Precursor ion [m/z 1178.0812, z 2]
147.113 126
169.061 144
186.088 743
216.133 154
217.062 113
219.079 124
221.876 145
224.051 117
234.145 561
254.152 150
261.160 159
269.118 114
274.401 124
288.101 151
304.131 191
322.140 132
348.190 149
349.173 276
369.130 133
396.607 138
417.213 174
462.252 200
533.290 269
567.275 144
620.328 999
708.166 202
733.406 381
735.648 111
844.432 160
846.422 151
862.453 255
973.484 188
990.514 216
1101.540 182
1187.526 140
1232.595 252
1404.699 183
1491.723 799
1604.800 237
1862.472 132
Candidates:
  GQMSSFLLSTANQQEISALDSK (confidence 0.99)
Modified residues: none
Mass error: +2.3 ppm
Share of listed intensity explained: 78%
Cleavages seen: 14 of 21
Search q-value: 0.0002
Protein: SWI/SNF-related matrix-associated actin-dependent regulator of chromatin subfamily D member 3 (SMARCD3, Q6STE5)
Measured neutral mass: 2354.148 Da
Residues the ladder does not order: G1-Q2, M3-L7, T10-A11, N12-Q13
Fragment ions: 620.328: y6, 1491.723: y14, 186.088: b2, 234.145: y2, 733.406: y7, 349.173: y3, 533.290: y5, 862.453: y8, 1232.595: y11, 1604.800: y15, 990.514: y9, 462.252: y4, 304.131: int. SSF-H2O, 973.484: y9-NH3, 1404.699: y13, 1101.540: y10-NH3, 844.432: y8-H2O, 261.160: int. FL, 216.133: y2-H2O, 846.422: b8-H2O, 348.190: int. SFL, 169.061: b2-NH3, 322.140: int. SSF, 147.113: y1, 219.079: int. MS

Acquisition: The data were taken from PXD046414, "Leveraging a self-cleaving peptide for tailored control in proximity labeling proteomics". Sample from Homo sapiens. The sample: material: cells; extract: streptavidin pull-down of biotinylated proteins. Enzymatic digestion was performed using trypsin. The data come from Q Exactive HF. The peak lists were processed by MaxQuant, which moves fragments of known charge to their 1+ m/z.